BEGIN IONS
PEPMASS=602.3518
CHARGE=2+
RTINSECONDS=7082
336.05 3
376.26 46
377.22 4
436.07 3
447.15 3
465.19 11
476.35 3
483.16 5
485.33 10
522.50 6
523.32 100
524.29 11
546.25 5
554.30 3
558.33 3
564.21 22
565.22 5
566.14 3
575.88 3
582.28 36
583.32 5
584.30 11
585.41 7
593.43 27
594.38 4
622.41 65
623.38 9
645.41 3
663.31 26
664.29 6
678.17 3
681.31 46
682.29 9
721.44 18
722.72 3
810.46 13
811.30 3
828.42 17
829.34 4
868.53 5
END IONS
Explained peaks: y1 +K[TMT6plex] (376.26), y2 +F (523.32), y3 +V (622.41), y4 +V (721.44), y5 +F (868.53), y6²⁺ +T (485.33), b3 +SFT (336.05), b4 +F (483.16), b5 +V (582.28), b6 +V (681.31), b7 +F (828.42), b4-H2O (465.19), b5-H2O (564.21), b6-H2O (663.31), b7-H2O (810.46), a5 (554.30), precursor-H2O²⁺ (593.43), y1 13C (377.22), y2 13C (524.29), b5-H2O 13C (565.22), b5 13C (583.32), y3 13C (623.38), b6-H2O 13C (664.29), b6 13C (682.29), b7-H2O 13C (811.30), b7 13C (829.34)
Match: SFTFVVFK[TMT6plex]
Match confidence: 0.99
Close rivals: none
PTMs: a TMT 6/10/11-plex tag on K8
Chemical formula: C58[13C]4H91N10[15N]O13
Precursor error: -1.0 ppm
Intensity explained: 90%
Bonds covered: 6 of 7
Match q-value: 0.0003
Measured neutral mass: 1202.689 Da
Order not fixed by the main ion series: S1-F2

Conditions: The origin of the sample is Homo sapiens. Chemoproteomic target identification for a tau-aggregate clearing compound: SH-SY5Y cells were treated with photoaffinity/alkyne probe compounds with or without excess competitor compound, and probe-labelled proteins were enriched and quantified by TMT multiplexing. The study aims to find the protein targets (e.g. ER thioredoxin-domain proteins) that mediate tau aggregate clearance. Conditions of this sample: strain: SH-SY5Y; material: cell lysate; extract: streptavidin enrichment of probe-labelled proteins. Proteolysis: trypsin. Fragmentation by CID; spectra measured on Orbitrap Fusion Lumos. Low-resolution MS/MS; allow 0.5 m/z on fragment masses.